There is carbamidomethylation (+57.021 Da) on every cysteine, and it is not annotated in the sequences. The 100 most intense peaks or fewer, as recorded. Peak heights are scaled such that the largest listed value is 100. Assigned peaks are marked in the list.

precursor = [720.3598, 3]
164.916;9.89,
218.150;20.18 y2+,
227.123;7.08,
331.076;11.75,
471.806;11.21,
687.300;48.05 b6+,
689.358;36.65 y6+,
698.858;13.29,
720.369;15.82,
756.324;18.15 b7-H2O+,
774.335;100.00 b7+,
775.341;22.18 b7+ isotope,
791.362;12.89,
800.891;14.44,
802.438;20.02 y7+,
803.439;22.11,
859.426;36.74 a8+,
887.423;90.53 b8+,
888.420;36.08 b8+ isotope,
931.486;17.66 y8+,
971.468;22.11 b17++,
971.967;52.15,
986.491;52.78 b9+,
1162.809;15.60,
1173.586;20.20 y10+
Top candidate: ATRNEDSIVNQELAERDAK
Reliability: fairly confident, 90%
Modified residues: none
Calculated mass: 2158.0614 Da
Backbone bonds with an ion: 8 of 18
Protein: Annexin (LOC106585349, A0A1S3PHN8)
Protein positions: 174-192
Taxon: Salmo salar
Observed mass: 2158.058 Da
Stretches of unproven order: A1-D6, N10-Q11, A14-D17, A18-K19

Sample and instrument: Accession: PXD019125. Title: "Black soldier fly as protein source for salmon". The sample was obtained from Salmo salar. Recorded for this sample: material: skin mucus; time: 7 weeks of feeding. Protein cleavage by trypsin. Which instrument and fragmentation? Q Exactive and HCD.